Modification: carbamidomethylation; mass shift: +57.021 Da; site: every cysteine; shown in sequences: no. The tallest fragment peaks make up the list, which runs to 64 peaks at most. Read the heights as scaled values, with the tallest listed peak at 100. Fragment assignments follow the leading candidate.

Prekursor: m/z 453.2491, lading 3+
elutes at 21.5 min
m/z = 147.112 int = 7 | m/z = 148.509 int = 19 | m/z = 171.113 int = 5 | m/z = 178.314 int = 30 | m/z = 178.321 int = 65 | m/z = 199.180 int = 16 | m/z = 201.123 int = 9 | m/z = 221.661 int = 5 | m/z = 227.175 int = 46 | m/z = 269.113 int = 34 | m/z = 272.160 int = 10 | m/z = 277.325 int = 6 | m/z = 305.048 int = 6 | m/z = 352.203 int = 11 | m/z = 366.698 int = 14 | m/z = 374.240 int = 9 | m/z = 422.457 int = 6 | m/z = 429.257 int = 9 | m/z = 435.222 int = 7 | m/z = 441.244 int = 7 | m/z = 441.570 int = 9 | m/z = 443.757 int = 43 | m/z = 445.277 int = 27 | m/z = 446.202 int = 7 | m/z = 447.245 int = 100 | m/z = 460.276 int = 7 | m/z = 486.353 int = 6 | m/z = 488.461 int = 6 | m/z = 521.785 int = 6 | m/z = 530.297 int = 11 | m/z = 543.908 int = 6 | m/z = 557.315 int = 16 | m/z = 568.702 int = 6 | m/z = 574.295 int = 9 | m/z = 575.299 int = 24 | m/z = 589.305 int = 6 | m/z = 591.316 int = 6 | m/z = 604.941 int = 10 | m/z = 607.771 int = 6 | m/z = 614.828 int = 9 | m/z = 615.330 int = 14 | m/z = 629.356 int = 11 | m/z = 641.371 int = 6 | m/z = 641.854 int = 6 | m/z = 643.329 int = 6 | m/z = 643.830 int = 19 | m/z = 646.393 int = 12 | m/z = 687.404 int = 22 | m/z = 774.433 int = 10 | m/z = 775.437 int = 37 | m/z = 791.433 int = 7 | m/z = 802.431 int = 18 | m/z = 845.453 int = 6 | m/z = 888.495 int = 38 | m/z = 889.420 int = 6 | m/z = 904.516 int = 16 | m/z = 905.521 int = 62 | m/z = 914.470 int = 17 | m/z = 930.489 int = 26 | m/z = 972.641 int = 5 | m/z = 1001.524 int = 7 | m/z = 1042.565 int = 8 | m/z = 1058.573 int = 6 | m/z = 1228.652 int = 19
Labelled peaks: y(1) +K at 147.112 | y(3) +VQ at 374.240 | y(4) +A at 445.277 | y(8) at 930.489 | y(9) +K at 1058.573 | z(4) at 429.257 | z(5) +Q at 557.315 | z(8) +LED at 914.470 | z(9) +K at 1042.565 | z(9)++ at 521.785 | c(6) at 687.404 | c(7) +D at 802.431 | c(9) +QA at 1001.524 | c(11) +VQ at 1228.652 | c(11)++ at 614.828 | a(3) at 272.160 | p-H2O+++ at 447.245
Proposed sequence: EAVKLEDQAVQK 99%
PTMs: none
Calculated mass: 1356.7249 Da
Precursor mass error: +0.4 ppm
Precursor neutral mass: 1356.725 Da

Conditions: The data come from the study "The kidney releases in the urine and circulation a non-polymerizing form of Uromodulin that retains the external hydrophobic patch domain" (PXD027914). Conditions of this sample: organism: Homo sapiens; method: Orbitrap Fusion Lumos, trypsin digest, EThcD. Proteolysis: trypsin. Frag. method: EThcD.